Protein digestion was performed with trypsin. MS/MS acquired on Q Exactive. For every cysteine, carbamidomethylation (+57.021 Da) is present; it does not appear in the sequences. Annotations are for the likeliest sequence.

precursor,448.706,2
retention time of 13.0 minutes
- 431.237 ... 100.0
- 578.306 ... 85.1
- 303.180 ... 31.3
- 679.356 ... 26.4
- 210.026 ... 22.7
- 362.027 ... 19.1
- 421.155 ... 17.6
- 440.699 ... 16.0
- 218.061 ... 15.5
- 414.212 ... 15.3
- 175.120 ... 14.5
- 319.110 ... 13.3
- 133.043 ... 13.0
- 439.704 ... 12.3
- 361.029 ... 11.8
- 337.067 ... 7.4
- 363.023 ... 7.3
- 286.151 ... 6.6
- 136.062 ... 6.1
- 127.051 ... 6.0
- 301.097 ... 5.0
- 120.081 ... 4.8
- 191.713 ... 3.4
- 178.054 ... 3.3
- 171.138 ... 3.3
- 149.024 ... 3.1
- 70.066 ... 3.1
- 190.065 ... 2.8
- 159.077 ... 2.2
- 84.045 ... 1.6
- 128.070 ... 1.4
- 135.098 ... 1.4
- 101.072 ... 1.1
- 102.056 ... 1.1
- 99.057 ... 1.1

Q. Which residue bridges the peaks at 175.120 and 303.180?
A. Delta = 128.060; match: glutamine (Q) (residue mass 128.059).

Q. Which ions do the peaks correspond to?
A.
175.120,y1
303.180,y2
431.237,y3
578.306,y4
679.356,y5
218.061,b2
319.110,b3
286.151,y2-NH3
414.212,y3-NH3
301.097,b3-H2O
133.043,a1
190.065,a2
439.704,p-H2O++
159.077,int. GT
84.045,Imm-Q-NH3
101.072,Imm-Q
120.081,Imm-F

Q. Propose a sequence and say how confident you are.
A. CGTFQQR - firm

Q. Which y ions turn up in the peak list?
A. y1, y2, y3, y4 and y5.